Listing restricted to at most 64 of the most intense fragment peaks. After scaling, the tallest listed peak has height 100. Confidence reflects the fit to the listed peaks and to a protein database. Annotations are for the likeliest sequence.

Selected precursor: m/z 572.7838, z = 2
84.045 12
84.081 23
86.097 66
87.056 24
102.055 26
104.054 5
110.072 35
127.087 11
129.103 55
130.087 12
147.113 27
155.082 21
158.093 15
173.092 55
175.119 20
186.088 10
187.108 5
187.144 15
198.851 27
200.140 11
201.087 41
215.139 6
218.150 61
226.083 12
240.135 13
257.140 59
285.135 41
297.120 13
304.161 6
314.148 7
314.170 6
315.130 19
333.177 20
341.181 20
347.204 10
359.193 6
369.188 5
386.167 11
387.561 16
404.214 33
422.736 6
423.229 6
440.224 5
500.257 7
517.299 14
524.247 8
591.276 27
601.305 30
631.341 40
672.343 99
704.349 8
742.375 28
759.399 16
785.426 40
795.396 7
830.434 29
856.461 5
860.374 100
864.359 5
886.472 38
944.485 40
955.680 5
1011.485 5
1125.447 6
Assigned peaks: 147.113 -> y1; 218.150 -> y2; 333.177 -> y3; 404.214 -> y4; 517.299 -> y5; 631.341 -> y6; 759.399 -> y7; 830.434 -> y8; 944.485 -> y9; 201.087 -> b2; 315.130 -> b3; 386.167 -> b4; 129.103 -> y1-H2O; 130.087 -> y1-NH3; 200.140 -> y2-H2O; 742.375 -> y7-NH3; 297.120 -> b3-H2O; 173.092 -> a2; 314.148 -> internal NAQ; 84.045 -> imm. E-H2O; 84.081 -> imm. K-NH3; 86.097 -> imm. L/I; 87.056 -> imm. N; 102.055 -> imm. E
Best candidate: AENAQNLADAK (prob. 0.99)
Modifications: none | Monoisotopic mass: 1143.5520 Da | Matched intensity: 47% | Bond coverage: 9 of 10 | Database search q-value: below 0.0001 | Residues the ladder does not order: A1-E2

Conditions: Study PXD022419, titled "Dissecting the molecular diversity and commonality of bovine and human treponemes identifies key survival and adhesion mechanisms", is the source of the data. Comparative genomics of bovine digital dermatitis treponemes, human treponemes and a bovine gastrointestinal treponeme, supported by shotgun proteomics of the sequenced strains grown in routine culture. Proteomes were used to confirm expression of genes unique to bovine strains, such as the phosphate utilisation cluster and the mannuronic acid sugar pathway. Recorded for this sample: organism: Treponema phagedenis; material: cell pellet. Proteins were proteolysed with trypsin. The peptides were measured on Q Exactive.